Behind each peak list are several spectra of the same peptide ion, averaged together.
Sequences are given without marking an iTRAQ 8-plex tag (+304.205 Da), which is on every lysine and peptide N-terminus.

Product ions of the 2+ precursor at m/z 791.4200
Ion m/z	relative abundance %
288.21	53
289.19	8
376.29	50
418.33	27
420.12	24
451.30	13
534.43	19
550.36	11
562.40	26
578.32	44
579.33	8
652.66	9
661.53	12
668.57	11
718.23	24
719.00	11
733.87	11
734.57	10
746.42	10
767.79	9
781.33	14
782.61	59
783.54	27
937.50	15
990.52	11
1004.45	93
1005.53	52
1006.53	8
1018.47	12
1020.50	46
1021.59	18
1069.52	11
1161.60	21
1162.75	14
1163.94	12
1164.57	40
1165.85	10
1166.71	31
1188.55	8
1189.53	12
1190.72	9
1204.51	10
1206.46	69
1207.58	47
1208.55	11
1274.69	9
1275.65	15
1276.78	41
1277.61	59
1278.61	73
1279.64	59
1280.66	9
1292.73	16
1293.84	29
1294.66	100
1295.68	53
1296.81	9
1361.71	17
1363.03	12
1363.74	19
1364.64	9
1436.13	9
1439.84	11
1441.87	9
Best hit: AW[Oxidation]PYVQNDLR (good, 90%)
Modifications: oxidation on W2
Formula: C65[13C]7H108N19[15N]O20
Theoretical neutral mass: 1580.8254 Da
Matched intensity: 48%
Marked peaks: {"y2": 288.21, "b1": 376.29, "a2": 550.36, "b2": 578.32, "b2 iso1": 579.33, "prec-18^2": 782.61, "b5": 937.50, "y8": 1004.45, "y8 iso1": 1005.53, "b7-18": 1161.60, "b7-18 iso1": 1162.75, "y9-18": 1188.55, "y9-17": 1189.53, "y9-17 iso1": 1190.72, "y9": 1206.46, "y9 iso1": 1207.58, "b8-17": 1277.61, "b8": 1294.66, "b8 iso1": 1295.68}

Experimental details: In terms of species, the sample is from Arabidopsis thaliana. Fragmentation used: CID. Fragment tolerance: 0.5 m/z.